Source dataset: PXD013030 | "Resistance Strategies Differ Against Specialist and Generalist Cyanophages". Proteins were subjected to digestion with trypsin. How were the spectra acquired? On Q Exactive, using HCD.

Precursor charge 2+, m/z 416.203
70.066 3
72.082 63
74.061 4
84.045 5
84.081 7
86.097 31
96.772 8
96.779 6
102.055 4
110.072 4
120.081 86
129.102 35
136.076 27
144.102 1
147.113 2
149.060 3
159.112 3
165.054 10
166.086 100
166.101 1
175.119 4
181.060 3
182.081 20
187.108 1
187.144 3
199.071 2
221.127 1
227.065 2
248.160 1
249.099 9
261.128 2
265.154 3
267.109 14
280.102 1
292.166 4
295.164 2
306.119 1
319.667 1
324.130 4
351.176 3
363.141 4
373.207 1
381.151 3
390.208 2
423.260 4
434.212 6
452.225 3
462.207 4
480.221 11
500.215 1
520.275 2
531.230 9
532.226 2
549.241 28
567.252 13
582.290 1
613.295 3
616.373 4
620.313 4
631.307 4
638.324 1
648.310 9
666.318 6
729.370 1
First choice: EHGGVSVF
How sure: 0.99
Close rivals: none found
Modifications: none | Formula: C37H54N10O12 | Matched intensity: 63% | Bonds covered: 6 of 7 | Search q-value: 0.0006 | Measured neutral mass: 830.391 Da | Cleavage: one end was not made by the enzyme
Annotated peaks:
* 72.08 = imm(V)
* 84.05 = imm(E-H2O)
* 102.06 = a1
* 110.07 = imm(H)
* 120.08 = imm(F)
* 159.11 = internal-VS-CO
* 166.09 = y1
* 187.11 = internal-VS
* 249.10 = b2-H2O
* 265.15 = y2
* 267.11 = b2
* 306.12 = b3-H2O
* 324.13 = b3
* 351.18 = internal-HGGV
* 363.14 = b4-H2O
* 381.15 = b4
* 452.23 = a5
* 462.21 = b5-H2O
* 480.22 = b5
* 549.24 = b6-H2O
* 567.25 = b6
* 638.32 = a7
* 648.31 = b7-H2O
* 666.32 = b7